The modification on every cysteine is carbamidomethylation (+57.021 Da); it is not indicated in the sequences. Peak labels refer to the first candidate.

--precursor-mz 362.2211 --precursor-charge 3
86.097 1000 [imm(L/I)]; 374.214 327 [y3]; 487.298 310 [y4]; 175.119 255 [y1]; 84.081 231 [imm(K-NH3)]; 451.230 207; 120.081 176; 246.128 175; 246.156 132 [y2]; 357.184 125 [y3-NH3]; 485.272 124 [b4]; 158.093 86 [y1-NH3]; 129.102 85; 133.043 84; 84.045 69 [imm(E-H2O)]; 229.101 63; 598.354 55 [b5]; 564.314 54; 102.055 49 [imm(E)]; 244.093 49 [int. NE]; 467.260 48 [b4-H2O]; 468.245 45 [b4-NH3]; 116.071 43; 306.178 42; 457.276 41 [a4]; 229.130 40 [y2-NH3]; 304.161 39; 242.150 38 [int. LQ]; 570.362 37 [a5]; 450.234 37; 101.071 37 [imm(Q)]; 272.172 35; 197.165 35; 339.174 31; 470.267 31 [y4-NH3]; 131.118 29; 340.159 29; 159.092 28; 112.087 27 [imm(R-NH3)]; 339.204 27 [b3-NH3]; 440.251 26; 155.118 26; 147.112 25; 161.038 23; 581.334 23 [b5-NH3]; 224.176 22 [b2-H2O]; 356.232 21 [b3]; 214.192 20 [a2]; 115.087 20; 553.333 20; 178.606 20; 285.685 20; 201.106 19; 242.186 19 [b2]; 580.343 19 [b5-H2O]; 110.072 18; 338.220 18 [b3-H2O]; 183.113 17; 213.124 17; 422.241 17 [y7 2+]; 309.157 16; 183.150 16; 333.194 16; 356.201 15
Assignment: KLNEILQAR
Chance of being right: 0.99
Molecular formula: C47H85N15O14
Error: +1.3 ppm
Bond coverage: 7 of 8
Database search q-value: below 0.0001
Precursor neutral mass: 1083.641 Da
Order not shown by the fragments: K1-L2

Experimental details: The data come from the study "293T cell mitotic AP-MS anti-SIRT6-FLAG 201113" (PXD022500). Organism of origin: Homo sapiens. Recorded for this sample: strain: HEK293T; material: cells; treatment: paclitaxel (mitotic arrest); time: mitosis; medium: DMEM with 10% fetal bovine serum; extract: anti-FLAG immunoprecipitation, in-gel digest. Peptides were produced with trypsin as the protease. The fragmentation method was HCD, and the measurements were made on Q Exactive HF.